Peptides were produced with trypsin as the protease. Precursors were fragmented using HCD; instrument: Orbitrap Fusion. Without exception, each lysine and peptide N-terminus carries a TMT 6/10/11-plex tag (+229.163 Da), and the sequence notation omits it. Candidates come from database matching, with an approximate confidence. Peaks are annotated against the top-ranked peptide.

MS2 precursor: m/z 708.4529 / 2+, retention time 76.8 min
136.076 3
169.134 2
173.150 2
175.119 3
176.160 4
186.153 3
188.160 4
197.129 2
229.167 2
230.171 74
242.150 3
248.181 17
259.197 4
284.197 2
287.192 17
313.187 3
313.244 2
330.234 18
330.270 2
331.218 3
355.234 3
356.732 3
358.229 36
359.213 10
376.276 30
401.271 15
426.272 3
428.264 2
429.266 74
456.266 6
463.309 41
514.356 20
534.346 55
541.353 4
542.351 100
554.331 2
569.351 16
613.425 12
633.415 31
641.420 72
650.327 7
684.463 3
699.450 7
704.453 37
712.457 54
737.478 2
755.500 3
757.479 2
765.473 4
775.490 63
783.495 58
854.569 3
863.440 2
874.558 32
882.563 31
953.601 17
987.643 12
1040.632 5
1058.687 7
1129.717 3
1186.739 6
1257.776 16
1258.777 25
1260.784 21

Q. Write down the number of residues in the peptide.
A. Its length is 11 residues.

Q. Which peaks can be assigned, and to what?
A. [(230.171, "whole tag"), (242.150, "internal VAA"), (259.197, "a1"), (284.197, "internal ALV"), (287.192, "b1"), (313.187, "internal AAVA"), (330.234, "a2"), (355.234, "internal AALV"), (358.229, "b2"), (376.276, "y1"), (401.271, "a3"), (429.266, "b3"), (463.309, "y2"), (514.356, "a4"), (534.346, "y3"), (542.351, "b4"), (613.425, "a5"), (633.415, "y4"), (641.420, "b5"), (684.463, "a6"), (699.450, "p-18^2"), (704.453, "y5"), (712.457, "b6"), (755.500, "a7"), (757.479, "y6-18"), (775.490, "y6"), (783.495, "b7"), (854.569, "a8"), (874.558, "y7"), (882.563, "b8"), (953.601, "b9"), (987.643, "y8"), (1040.632, "b10"), (1058.687, "y9"), (1129.717, "y10")]

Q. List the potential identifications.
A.
1) GAALVAAVASK | 99%

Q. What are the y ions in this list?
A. y1, y2, y3, y4, y5, y6, y7, y8, y9 and y10.

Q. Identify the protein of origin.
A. Phosphotransferase (Hex-C, Q9GTU5), residues 442 to 452.

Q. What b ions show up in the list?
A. b1, b2, b3, b4, b5, b6, b7, b8, b9 and b10.